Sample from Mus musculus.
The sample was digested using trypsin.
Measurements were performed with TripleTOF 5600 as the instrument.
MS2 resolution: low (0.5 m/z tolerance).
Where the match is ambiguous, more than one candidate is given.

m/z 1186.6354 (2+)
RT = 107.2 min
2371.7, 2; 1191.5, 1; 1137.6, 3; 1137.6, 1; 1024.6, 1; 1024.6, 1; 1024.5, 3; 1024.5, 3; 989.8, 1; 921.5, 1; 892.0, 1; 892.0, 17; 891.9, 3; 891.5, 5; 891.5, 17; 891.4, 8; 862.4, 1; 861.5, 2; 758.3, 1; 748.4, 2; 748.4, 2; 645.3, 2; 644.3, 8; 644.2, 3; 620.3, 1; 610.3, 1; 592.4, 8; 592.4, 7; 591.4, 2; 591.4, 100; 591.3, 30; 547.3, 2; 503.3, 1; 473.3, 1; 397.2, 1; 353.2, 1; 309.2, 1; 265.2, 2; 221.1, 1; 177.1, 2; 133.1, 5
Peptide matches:
1. FIVSRDTSQSILYLQM[+15.9949]NALR as its M+1 isotope (0.85)
Mods: oxidation on M16 | Molecular formula: C104H171N29O32S | Theoretical neutral mass: 2370.2366 Da | Order not shown by the fragments: F1-I11, N17-R20
Interpreted peaks: 1024.5 -> y8, 1137.6 -> y9, 748.4 -> y6, 861.5 -> y7, 620.3 -> y5, 473.3 -> y4